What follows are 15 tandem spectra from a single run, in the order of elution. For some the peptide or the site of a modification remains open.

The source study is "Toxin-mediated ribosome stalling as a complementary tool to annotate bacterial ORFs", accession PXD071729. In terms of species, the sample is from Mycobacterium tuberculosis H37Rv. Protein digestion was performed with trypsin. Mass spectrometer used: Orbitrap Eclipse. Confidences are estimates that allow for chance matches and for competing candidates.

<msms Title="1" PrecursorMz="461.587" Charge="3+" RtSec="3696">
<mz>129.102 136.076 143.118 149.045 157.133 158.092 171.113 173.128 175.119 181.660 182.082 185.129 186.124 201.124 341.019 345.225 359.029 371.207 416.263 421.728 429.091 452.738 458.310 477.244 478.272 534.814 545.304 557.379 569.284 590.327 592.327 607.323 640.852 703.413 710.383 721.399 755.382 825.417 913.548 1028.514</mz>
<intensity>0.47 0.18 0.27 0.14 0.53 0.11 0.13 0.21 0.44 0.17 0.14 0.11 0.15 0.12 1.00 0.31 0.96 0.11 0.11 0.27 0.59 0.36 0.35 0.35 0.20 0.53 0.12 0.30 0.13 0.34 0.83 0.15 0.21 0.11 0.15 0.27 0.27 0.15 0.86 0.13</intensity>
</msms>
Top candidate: TPDLLPRDEVAR selected as M+1 (almost certain, 99%)
From protein: Probable succinate dehydrogenase [iron-sulfur subunit] (Succinic dehydrogenase) (Rv0248c, O53670) | Order not shown by the fragments: P6-E9, V10-A11
Interpreted peaks: 175.12 (y1), 345.23 (y3), 421.73 (y7^2), 478.27 (y8^2), 534.81 (y9^2), 592.33 (y10^2), 640.85 (y11^2), 158.09 (y1-NH3), 825.42 (y7-NH3), 171.11 (a2)

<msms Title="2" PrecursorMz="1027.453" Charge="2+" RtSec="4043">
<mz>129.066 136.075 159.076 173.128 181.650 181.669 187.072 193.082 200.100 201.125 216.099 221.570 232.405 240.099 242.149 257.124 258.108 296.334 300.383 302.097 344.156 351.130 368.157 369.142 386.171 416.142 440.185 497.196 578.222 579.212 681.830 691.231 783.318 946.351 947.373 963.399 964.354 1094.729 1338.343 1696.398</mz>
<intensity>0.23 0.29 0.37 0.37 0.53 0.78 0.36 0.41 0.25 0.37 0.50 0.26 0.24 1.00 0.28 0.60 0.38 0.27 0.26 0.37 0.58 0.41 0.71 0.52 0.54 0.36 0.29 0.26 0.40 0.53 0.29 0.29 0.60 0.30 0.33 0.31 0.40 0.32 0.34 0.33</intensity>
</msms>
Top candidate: DAN[Deamidated]NYEQQEQASQQILSS (more likely than not, 70%); alternatively DANN[Deamidated]YEQQEQASQQILSS (less likely, 10%)
Interpreted peaks (best match): 193.08 (y2), 187.07 (b2), 302.10 (b3), 416.14 (b4), 579.21 (b5), 964.35 (b8), 691.23 (b6-NH3), 946.35 (b8-H2O), 159.08 (a2), 344.16 (internal-SQQ), 368.16 (internal-EQQ-H2O), 386.17 (internal-EQQ), 136.08 (imm(Y))

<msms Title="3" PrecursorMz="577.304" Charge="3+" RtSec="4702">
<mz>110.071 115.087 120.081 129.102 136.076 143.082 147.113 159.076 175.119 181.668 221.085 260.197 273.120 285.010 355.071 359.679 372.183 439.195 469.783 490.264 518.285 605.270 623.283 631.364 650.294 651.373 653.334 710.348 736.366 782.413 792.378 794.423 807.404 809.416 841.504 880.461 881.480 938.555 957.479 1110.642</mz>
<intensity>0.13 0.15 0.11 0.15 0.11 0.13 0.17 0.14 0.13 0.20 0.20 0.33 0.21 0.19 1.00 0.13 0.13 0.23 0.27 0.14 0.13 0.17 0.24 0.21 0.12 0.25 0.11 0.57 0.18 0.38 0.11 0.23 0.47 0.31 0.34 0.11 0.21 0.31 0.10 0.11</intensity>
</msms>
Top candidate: HSDVPSIAIVGYTNAGK selected as M+1 (almost certain, 99%)
From protein: GTPase HflX (hflX, O33230) | Order not shown by the fragments: H1-V4, P5-S6, T13-G16
Interpreted peaks: 147.11 (y1), 490.26 (y5), 653.33 (y6), 710.35 (y7), 809.42 (y8), 439.20 (b4), 623.28 (b6), 736.37 (b7), 807.40 (b8), 129.10 (y1-H2O), 605.27 (b6-H2O), 359.68 (b7-H2O^2), 110.07 (imm(H)), 136.08 (imm(Y))

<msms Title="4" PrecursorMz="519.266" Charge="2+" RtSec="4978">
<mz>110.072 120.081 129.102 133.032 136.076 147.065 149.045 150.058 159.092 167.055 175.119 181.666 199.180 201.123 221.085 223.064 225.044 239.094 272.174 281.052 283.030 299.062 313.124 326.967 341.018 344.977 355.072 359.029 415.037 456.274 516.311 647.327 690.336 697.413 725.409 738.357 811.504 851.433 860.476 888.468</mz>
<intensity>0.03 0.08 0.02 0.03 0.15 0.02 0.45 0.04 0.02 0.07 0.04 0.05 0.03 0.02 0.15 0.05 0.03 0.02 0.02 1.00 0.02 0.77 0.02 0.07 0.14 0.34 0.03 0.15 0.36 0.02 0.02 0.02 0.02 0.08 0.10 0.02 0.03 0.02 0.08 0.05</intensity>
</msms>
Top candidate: WLRPTAYM (more likely than not, 70%)
Interpreted peaks: 150.06 (y1), 313.12 (y2), 738.36 (y6), 851.43 (y7), 456.27 (b3), 725.41 (b6), 888.47 (b7), 272.17 (a2), 697.41 (a6), 860.48 (a7), 136.08 (imm(Y)), 159.09 (imm(W))

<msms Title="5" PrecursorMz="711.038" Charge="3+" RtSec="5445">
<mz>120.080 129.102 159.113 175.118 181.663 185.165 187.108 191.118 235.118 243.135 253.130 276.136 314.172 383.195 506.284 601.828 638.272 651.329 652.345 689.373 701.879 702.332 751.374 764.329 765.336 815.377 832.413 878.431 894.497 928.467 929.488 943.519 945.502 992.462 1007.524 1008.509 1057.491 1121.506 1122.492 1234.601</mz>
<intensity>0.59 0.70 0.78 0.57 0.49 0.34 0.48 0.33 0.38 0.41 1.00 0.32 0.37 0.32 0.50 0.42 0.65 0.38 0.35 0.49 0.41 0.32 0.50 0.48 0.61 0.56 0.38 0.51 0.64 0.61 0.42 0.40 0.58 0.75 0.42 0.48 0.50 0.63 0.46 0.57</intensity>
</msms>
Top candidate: FAGVKEEAIKELFSM[Oxidation]SATR selected as M+1 (highly likely, 90%)
From protein: DUF3263 domain-containing protein (Rv0430, P96276) | Order not shown by the fragments: F1-G3, V4-A8, F13-T18
Interpreted peaks: 175.12 (y1), 815.38 (y7), 928.47 (y8), 1057.49 (y9), 276.14 (b3), 832.41 (b8), 945.50 (b9), 601.83 (b11^2), 751.37 (y7-CH4SO), 191.12 (a2), 689.37 (precursor-CH4SO^3), 314.17 (internal-EAI), 120.08 (imm(F))

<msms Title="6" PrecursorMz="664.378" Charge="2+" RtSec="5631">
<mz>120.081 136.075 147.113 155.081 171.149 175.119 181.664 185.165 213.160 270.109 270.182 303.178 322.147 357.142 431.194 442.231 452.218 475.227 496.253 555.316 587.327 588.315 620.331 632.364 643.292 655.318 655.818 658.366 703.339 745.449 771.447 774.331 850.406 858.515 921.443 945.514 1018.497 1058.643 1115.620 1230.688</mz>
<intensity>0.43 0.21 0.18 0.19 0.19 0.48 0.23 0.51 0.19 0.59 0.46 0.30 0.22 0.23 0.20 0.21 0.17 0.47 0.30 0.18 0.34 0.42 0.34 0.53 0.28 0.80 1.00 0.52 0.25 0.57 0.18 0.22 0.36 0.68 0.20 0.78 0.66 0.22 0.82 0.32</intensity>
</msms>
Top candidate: PGDSLLLGTDLVK (almost certain, 99%)
From protein: Histidine N-alpha-methyltransferase (egtD, P9WN47) | Order not shown by the fragments: G8-V12
Interpreted peaks: 147.11 (y1), 632.36 (y6), 745.45 (y7), 1058.64 (y10), 1230.69 (y12), 155.08 (b2), 270.11 (b3), 357.14 (b4), 452.22 (b5-H2O)

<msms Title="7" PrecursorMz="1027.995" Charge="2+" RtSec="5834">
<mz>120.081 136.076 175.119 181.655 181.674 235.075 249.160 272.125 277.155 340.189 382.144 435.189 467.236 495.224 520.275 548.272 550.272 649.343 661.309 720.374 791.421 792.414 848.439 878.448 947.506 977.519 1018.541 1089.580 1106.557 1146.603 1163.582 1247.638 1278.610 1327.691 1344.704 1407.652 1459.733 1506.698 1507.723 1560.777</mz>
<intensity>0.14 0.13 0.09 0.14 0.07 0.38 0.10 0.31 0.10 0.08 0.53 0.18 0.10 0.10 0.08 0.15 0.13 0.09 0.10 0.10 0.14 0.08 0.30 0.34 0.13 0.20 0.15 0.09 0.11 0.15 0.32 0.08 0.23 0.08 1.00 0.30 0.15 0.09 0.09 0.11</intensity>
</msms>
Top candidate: DGVYLVEDGEVSAAVNNFR selected as M+1 (almost certain, 99%)
From protein: Conserved protein (Rv2314c, P71898) | Order not shown by the fragments: D1-V3, N16-F18
Interpreted peaks: 175.12 (y1), 550.27 (y4), 649.34 (y5), 720.37 (y6), 791.42 (y7), 878.45 (y8), 977.52 (y9), 1106.56 (y10), 1163.58 (y11), 1278.61 (y12), 1407.65 (y13), 272.13 (b3), 435.19 (b4), 548.27 (b5), 520.28 (a5), 249.16 (internal-YL-CO), 277.16 (internal-YL), 120.08 (imm(F)), 136.08 (imm(Y))

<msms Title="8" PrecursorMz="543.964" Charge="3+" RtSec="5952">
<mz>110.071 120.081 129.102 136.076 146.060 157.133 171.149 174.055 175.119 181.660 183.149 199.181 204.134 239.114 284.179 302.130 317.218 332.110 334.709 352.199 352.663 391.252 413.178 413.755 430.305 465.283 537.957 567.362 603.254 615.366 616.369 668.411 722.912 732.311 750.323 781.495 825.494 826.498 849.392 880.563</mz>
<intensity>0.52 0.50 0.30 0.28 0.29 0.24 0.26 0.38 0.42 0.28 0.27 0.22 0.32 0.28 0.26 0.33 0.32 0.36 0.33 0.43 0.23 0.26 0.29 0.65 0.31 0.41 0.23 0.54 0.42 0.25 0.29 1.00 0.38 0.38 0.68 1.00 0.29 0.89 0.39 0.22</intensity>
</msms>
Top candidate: SSHTW[Trp->Kynurenin]FVLTHLLGK (highly likely, 90%)
From protein: Putative thiosulfate sulfurtransferase SseA (sseA, P9WHF7) | Order not shown by the fragments: S1-T4, G13-K14
Interpreted peaks: 204.13 (y2), 317.22 (y3), 430.31 (y4), 567.36 (y5), 668.41 (y6), 334.71 (y6^2), 781.50 (y7), 391.25 (y7^2), 880.56 (y8), 413.18 (b4), 603.25 (b5), 302.13 (b5^2), 750.32 (b6), 849.39 (b7), 129.10 (y1-H2O), 732.31 (b6-H2O), 537.96 (precursor-H2O^3), 239.11 (internal-HT), 352.20 (internal-LTH), 465.28 (internal-LTHL), 110.07 (imm(H)), 120.08 (imm(F))

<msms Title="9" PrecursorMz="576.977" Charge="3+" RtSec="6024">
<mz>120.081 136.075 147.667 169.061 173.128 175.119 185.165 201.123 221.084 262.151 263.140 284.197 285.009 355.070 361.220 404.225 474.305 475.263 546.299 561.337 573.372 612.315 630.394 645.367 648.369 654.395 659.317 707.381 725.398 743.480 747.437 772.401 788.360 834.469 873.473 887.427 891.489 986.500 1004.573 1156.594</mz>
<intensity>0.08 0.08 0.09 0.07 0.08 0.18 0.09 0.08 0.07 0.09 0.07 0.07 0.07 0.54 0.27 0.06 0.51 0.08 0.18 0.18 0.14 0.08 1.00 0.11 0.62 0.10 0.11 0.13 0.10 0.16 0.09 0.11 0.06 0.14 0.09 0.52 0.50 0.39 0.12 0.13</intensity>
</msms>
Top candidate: VALMPDGGASALVAAATGR selected as M+1 (highly likely, 90%)
From protein: Probable enoyl-CoA hydratase EchA11 (Enoyl hydrase) (Unsaturated acyl-CoA hydratase) (Crotonase) (echA11, O06541) | Order not shown by the fragments: V1-L3, M4-L12, A16-G18
Interpreted peaks: 175.12 (y1), 404.23 (y4), 475.26 (y5), 546.30 (y6), 645.37 (y7), 284.20 (b3)

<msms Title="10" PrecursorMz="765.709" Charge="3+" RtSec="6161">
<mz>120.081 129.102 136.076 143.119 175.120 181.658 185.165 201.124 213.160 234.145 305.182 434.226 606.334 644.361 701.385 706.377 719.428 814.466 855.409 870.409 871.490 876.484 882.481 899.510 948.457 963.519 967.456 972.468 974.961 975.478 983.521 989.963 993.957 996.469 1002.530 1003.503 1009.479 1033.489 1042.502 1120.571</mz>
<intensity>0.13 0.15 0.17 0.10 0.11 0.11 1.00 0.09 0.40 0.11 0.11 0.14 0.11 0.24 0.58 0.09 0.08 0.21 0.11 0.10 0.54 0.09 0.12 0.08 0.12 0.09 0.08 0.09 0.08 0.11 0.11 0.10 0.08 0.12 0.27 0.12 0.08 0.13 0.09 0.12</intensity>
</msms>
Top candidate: TAKPYFGDVADM[Oxidation]TYLQW[Trp->Kynurenin]LR (about even, 40%)
Interpreted peaks: 175.12 (y1), 606.33 (y4), 719.43 (y5), 882.48 (y6), 983.52 (y7), 1033.49 (b10-NH3), 120.08 (imm(F)), 136.08 (imm(Y))

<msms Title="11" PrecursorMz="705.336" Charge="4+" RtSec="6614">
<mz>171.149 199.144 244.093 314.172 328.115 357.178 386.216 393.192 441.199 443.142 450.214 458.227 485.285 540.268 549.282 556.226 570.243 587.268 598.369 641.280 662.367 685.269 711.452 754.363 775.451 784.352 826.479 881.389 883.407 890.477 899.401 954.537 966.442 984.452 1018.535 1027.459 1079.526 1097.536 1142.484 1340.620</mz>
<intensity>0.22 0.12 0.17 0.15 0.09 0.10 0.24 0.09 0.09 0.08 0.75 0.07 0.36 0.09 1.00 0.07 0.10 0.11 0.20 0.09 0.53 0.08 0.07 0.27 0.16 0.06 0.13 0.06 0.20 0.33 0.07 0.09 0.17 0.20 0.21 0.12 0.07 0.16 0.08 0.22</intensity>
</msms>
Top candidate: not identified

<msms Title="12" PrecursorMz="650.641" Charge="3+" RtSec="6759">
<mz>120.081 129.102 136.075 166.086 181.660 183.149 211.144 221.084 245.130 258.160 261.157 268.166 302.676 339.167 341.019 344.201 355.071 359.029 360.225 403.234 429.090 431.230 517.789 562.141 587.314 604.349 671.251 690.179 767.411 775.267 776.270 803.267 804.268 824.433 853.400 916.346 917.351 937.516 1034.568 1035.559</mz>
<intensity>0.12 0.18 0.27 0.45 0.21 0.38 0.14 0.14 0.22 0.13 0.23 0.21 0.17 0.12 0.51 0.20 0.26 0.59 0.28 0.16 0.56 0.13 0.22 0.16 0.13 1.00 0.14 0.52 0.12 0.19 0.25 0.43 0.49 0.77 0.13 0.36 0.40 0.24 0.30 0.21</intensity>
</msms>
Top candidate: VM[Oxidation]FNELLPLGYPFVNK and an iron(III) ion in place of three protons (+52.911 Da), position not fixed by the fragments (highly likely, 90%)
From protein: DNA-directed RNA polymerase subunit beta' (rpoC, P9WGY7)
Interpreted peaks: 261.16 (y2), 360.23 (y3), 604.35 (y5), 302.68 (y5^2), 767.41 (y6), 824.43 (y7), 937.52 (y8), 1034.57 (y9), 517.79 (y9^2), 690.18 (b5), 803.27 (b6), 916.35 (b7), 129.10 (y1-H2O), 587.31 (y5-NH3), 775.27 (a6), 183.15 (internal-LP-CO), 211.14 (internal-LP), 245.13 (internal-PF), 268.17 (internal-PLG), 431.23 (internal-PLGY), 120.08 (imm(F)), 136.08 (imm(Y)), 917.35 (b7 M+1)

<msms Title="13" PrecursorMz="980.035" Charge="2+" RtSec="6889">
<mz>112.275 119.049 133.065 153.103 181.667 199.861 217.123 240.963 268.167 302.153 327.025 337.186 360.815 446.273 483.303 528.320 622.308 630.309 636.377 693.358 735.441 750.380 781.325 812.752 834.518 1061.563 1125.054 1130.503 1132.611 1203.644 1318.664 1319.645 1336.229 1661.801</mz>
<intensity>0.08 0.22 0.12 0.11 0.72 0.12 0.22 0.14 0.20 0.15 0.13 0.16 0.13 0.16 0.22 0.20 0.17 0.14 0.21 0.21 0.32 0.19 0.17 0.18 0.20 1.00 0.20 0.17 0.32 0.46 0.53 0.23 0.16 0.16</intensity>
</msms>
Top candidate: LFGPLLDAAPTLGAGLDW[Trp->Kynurenin]K (highly likely, 90%)
From protein: Ribonuclease 3 (rnc, P9WH03) | Order not shown by the fragments: L1-L5, P10-L12, A14-D17, W18-K19
Interpreted peaks: 337.19 (y2), 693.36 (y6), 750.38 (y7), 1061.56 (y10), 1132.61 (y11), 1203.64 (y12), 1318.66 (y13), 528.32 (b5), 268.17 (internal-GPL), 302.15 (internal-FGP)

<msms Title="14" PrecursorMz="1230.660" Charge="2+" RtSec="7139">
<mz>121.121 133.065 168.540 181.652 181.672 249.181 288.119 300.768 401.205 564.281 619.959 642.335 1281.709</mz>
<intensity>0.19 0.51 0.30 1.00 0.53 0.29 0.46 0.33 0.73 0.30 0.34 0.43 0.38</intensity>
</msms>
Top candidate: LTGEIQPGVTATDVVLTVTEM[Oxidation]LR selected as M+1 (about even, 60%)
Interpreted peaks: 564.28 (y4), 401.21 (b4), 642.34 (b6), 288.12 (internal-TGE)

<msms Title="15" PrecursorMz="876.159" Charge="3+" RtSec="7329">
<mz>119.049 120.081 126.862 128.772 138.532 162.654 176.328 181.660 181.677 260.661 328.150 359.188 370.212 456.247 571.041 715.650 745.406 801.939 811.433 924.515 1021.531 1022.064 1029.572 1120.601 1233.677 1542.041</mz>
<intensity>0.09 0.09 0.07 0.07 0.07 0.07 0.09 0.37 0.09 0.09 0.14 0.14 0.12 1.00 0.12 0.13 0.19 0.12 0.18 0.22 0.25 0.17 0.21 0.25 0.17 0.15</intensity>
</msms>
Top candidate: DTTTPHAIALVLQQLVLGNALPPDK selected as M+1 (highly likely, 90%)
From protein: Beta-lactamase (blaC, P9WKD3) | Order not shown by the fragments: D1-L10, G18-L21, P23-K25
Interpreted peaks: 359.19 (y3), 456.25 (y4), 811.43 (y8), 924.52 (y9), 1021.53 (b10), 1120.60 (b11), 1233.68 (b12), 745.41 (b14^2), 801.94 (b15^2)